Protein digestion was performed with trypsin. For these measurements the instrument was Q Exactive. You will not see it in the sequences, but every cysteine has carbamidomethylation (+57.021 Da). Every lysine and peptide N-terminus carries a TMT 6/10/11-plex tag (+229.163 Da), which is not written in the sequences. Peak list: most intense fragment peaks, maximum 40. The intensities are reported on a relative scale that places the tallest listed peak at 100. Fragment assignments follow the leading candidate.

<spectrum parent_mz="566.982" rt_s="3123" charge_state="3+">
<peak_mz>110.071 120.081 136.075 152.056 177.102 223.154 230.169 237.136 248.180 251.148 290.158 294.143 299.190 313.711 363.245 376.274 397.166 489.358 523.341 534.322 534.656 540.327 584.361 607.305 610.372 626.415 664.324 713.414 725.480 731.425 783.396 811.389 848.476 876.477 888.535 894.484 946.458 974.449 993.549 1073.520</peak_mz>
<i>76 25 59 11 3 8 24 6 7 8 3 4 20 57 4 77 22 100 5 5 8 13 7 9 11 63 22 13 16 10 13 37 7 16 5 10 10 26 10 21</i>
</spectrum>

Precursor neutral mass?
In daltons, 1697.924, from (m/z − 1.00728) × 3.

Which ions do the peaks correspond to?
376.274 = y1, 489.358 = y2, 626.415 = y3, 313.711 = y3++, 725.480 = y4, 363.245 = y4++, 397.166 = b1, 607.305 = b3, 664.324 = b4, 811.389 = b5, 974.449 = b6, 1073.520 = b7, 713.414 = b5-H3PO4, 876.477 = b6-H3PO4, 783.396 = a5, 946.458 = a6, 534.322 = p-H3PO4+++, 223.154 = int(HL-CO), 237.136 = int(VH), 251.148 = int(HL), 110.071 = immonium H, 120.081 = immonium F, 136.075 = immonium Y, 230.169 = cleaved tag, 534.656 = p-H3PO4+++ isotope

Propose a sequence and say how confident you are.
{"S[Phospho]PLGFYVHLK": "99%"}

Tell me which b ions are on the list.
b1, b3, b4, b5, b6 and b7.

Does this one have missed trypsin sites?
Missed sites: 0.